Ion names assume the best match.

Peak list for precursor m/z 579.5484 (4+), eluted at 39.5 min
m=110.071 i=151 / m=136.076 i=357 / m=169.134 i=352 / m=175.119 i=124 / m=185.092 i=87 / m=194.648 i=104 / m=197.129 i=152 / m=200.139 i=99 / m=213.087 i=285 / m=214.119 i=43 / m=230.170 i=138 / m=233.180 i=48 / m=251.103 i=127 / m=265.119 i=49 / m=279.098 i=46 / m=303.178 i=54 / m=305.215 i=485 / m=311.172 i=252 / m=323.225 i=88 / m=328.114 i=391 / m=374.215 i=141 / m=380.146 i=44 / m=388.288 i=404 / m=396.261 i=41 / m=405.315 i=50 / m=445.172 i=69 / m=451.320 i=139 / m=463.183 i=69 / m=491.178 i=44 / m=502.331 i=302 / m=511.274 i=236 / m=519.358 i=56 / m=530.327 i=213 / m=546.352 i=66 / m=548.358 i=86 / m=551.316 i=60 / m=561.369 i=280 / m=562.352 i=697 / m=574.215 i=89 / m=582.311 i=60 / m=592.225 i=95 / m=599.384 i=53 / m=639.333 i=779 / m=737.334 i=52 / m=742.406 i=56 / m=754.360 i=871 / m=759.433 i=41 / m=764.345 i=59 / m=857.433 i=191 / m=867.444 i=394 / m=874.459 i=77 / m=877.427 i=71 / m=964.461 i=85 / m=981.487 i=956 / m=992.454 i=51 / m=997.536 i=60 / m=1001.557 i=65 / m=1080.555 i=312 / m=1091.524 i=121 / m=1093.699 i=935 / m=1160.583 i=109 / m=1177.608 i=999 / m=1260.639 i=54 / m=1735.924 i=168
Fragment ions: {"175.119": "y1 +R", "303.178": "y2 +Q", "374.215": "y3 +A", "511.274": "y4 +H", "582.311": "y5 +A", "639.333": "y6 +G", "754.360": "y7 +D", "867.444": "y8 +I", "981.487": "y9 +N", "1080.555": "y10 +V", "1177.608": "y11 +P", "759.433": "b4", "874.459": "b5 +D", "737.334": "y7-NH3", "964.461": "y9-NH3", "1160.583": "y11-NH3", "1260.639": "y12-H2O", "530.327": "b2-NH3", "742.406": "b4-NH3", "857.433": "b5-NH3", "405.315": "a1", "519.358": "a2", "169.134": "int PV-CO", "185.092": "int PD-CO", "197.129": "int PV", "213.087": "int PD", "214.119": "int VN", "251.103": "int DY-CO", "265.119": "int YT", "279.098": "int DY", "311.172": "int PVN", "328.114": "int PDD", "380.146": "int DYT", "491.178": "int PDDY", "592.225": "int PDDYT", "110.071": "H immonium", "136.076": "Y immonium", "305.215": "whole tag"}
Candidates, best first:
1) (tmtpro)-KNPDDYTPVNIDGAHAQR, 98%
Chemical formula: C93[13C]7H156N28[15N]2O33 | Theoretical neutral mass: 2314.1627 Da | Intensity explained: 67% | From protein: Deubiquitinating protein VCPIP1 (Vcpip1, Q8CF97) | Organism: Rattus norvegicus | Order not fixed by the main ion series: K1-D4, Y6-T7

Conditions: The sample was prepared from Rattus norvegicus. The sample: material: hippocampus; time: young adult (8 weeks old at start); tmt mix: ethanol gavage and water gavage rats; fraction: 12. The enzyme used for digestion was trypsin. MS instrument: Q Exactive HF.